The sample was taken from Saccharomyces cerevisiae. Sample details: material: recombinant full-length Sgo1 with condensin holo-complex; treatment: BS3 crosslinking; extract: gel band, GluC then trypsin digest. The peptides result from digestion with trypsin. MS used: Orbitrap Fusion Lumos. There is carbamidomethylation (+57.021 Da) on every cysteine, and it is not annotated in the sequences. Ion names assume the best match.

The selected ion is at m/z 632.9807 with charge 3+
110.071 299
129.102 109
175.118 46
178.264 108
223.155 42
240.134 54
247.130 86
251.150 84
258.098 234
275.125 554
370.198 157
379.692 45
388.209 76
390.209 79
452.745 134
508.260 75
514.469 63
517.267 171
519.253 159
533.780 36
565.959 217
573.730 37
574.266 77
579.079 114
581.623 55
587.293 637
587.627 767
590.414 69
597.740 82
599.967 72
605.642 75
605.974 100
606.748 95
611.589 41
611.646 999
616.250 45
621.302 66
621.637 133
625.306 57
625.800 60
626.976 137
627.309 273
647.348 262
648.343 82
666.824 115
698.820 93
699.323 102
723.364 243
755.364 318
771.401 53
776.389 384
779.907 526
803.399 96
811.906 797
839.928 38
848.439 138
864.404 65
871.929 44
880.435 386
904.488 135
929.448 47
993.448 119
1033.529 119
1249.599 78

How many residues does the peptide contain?
Its length is 15 residues.

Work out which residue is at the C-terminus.
Arginine, i.e. R.

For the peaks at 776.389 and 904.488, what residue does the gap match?
With a residue mass of 128.095, lysine (K) matches the gap of 128.099.

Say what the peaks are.
175.118: y1 +R, 390.209: y3 +NT, 519.253: y4 +E, 647.348: y5 +K, 776.389: y6 +E, 904.488: y7 +K, 452.745: y7²⁺, 1033.529: y8 +E, 517.267: y8²⁺, 1249.599: y10 +SE, 625.306: y10²⁺, 698.820: y11²⁺ +M[Oxidation], 755.364: y12²⁺ +I, 811.906: y13²⁺ +L, 880.435: y14²⁺ +H, 587.293: y14³⁺, 275.125: b2 +HH, 388.209: b3 +L, 251.150: b4²⁺ +I, 864.404: b7 +M[Oxidation]SE, 993.448: b8 +E, 625.800: b10²⁺ +KE, 379.692: y6-H2O²⁺, 508.260: y8-H2O²⁺, 666.824: y11-CH4SO²⁺, 723.364: y12-CH4SO²⁺, 779.907: y13-CH4SO²⁺, 803.399: y13-NH3²⁺, 848.439: y14-CH4SO²⁺, 871.929: y14-NH3²⁺, 370.198: b3-H2O, 929.448: b8-CH4SO, 247.130: a2, 611.646: precursor-CH4SO³⁺, 626.976: precursor-H2O³⁺, 627.309: precursor-NH3³⁺, 110.071: immonium H, 587.627: y14³⁺+i, 699.323: y11²⁺+i

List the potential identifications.
#1 HHLIM[Oxidation]SEEKEKENTR: 0.99